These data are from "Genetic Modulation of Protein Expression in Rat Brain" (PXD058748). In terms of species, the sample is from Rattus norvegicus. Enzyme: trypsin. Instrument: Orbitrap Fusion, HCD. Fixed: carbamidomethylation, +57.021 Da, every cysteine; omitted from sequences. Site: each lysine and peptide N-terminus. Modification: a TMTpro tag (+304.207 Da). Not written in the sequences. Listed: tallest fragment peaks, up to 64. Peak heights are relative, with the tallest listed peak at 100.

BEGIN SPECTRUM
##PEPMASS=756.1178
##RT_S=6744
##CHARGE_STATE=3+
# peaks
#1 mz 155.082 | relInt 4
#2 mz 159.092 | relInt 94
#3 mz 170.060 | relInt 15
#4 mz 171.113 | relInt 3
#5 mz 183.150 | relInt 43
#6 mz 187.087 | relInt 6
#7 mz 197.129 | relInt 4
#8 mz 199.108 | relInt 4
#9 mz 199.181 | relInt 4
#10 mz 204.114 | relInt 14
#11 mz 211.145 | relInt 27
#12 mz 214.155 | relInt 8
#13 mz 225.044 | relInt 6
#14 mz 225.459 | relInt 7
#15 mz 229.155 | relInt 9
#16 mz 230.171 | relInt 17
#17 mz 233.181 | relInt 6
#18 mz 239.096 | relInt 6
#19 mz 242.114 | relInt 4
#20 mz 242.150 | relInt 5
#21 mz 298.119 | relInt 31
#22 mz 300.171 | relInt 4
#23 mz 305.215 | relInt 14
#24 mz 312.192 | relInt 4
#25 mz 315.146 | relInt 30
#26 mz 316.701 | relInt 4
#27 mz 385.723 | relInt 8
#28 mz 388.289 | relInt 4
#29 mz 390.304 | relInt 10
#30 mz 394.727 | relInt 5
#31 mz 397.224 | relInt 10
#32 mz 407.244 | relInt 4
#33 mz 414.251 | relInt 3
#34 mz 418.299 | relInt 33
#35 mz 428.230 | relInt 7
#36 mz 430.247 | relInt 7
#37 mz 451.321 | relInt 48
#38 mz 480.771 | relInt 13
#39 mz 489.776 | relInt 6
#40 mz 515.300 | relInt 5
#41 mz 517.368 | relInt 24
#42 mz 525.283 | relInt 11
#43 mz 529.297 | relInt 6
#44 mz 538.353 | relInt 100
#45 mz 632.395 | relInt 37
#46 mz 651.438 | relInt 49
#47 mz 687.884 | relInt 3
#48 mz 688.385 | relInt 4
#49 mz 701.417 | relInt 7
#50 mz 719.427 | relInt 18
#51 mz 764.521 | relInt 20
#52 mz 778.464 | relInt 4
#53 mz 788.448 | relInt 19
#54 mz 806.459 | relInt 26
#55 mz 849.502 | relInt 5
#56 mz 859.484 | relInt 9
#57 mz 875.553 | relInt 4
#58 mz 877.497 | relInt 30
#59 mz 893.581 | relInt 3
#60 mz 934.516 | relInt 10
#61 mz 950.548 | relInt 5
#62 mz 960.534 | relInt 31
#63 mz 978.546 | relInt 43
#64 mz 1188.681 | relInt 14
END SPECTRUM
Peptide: LVDSSATPIWQLISK, firm, 99%
Modified residues: only the fixed ones | Molecular formula: C92[13C]14H174N20[15N]4O29 | Error: +3.8 ppm | Bonds covered: 12 of 14 | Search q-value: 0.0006 | Protein match: Ubiquitin-like protein 4A (Ubl4a, B2GV38) | Species: Rattus norvegicus | Precursor neutral mass: 2265.332 Da | Order not shown by the fragments: P8-I9, W10-Q11
Peak labels: 159.092 (immonium W); 171.113 (int TP-CO); 183.150 (int PI-CO); 199.108 (int TP); 211.145 (int PI); 214.155 (int QL-CO); 242.150 (int QL); 300.171 (int IW); 305.215 (intact tag); 312.192 (int TPI); 315.146 (int WQ); 390.304 (a(1)); 397.224 (int PIW); 418.299 (b(1)); 428.230 (int IWQ); 451.321 (y(1)); 517.368 (b(2)); 525.283 (int PIWQ); 538.353 (y(2)); 632.395 (b(3)); 651.438 (y(3)); 701.417 (b(4)-H2O); 719.427 (b(4)); 764.521 (y(4)); 778.464 (a(5)); 788.448 (b(5)-H2O); 806.459 (b(5)); 849.502 (a(6)); 859.484 (b(6)-H2O); 875.553 (y(5)-NH3); 877.497 (b(6)); 950.548 (a(7)); 960.534 (b(7)-H2O); 978.546 (b(7)); 1188.681 (b(9))